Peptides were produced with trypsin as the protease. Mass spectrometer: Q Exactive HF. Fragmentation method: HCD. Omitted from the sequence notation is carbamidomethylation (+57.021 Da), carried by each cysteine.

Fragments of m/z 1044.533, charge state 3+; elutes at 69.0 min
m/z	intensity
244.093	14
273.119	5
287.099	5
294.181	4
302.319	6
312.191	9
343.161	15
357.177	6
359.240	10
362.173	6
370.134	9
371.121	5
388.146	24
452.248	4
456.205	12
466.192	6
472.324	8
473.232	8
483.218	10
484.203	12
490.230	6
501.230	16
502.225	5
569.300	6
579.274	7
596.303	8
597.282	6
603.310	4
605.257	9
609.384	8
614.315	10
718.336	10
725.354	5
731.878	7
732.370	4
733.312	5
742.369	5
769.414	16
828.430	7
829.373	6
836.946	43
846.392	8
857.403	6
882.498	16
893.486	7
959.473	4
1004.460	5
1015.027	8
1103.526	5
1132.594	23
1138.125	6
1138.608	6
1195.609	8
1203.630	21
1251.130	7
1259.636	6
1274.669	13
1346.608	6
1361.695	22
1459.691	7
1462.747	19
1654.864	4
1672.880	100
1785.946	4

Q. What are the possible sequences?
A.
1. TGNDLLQDFVDQIPLTSAASYLCHLAIR - 0.99

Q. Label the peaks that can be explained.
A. 244.093: QD internal; 273.119: b3; 287.099: GND internal; 294.181: PLT-18 internal; 312.191: PLT internal; 343.161: NDL internal; 357.177: LQD internal; 359.240: y3; 362.173: DFV internal; 370.134: b4-18; 371.121: b4-17; 388.146: b4; 472.324: y4; 473.232: a5; 483.218: b5-18; 484.203: b5-17; 490.230: QDFV internal; 501.230: b5; 596.303: b6-18; 597.282: b6-17; 609.384: y5; 614.315: b6; 725.354: b7-17; 731.878: y13^2; 742.369: b7; 769.414: y6; 828.430: y15-17^2; 836.946: y15^2; 857.403: b8; 882.498: y7; 893.486: y16^2; 1004.460: b9; 1015.027: y18^2; 1103.526: b10; 1132.594: y9; 1195.609: y21^2; 1203.630: y10; 1251.130: y22-17^2; 1259.636: y22^2; 1274.669: y11; 1346.608: b12; 1361.695: y12; 1459.691: b13; 1462.747: y13; 1654.864: y15-18; 1672.880: y15; 1785.946: y16

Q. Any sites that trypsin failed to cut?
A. No missed sites.